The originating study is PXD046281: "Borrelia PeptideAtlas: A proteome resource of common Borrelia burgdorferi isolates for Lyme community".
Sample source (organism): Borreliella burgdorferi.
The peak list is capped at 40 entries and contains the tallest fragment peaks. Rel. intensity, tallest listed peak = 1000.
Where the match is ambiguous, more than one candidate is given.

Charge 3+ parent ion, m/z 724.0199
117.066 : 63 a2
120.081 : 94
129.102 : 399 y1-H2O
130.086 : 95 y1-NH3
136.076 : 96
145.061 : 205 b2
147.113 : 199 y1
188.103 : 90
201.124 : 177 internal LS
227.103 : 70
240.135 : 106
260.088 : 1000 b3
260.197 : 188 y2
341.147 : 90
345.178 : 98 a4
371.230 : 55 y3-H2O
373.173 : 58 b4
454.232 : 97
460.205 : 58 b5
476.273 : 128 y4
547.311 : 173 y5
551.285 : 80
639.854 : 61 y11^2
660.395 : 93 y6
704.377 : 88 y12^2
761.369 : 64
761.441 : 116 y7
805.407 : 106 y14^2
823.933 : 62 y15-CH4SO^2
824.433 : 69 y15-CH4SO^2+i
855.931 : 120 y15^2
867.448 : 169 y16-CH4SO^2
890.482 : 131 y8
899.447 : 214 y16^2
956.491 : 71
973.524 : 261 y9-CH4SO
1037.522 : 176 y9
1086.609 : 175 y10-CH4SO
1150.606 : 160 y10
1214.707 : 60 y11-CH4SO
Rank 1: SGDLSTSDEKIM[+15.9949]ETIASELK
Reliability: 99%
Other contenders: none
Modified residues: oxidation on M12; Elemental formula: C89H152N22O38S; Precursor mass error: +0.9 ppm; Residues the ladder does not order: S1-G2, S7-D8, S17-E18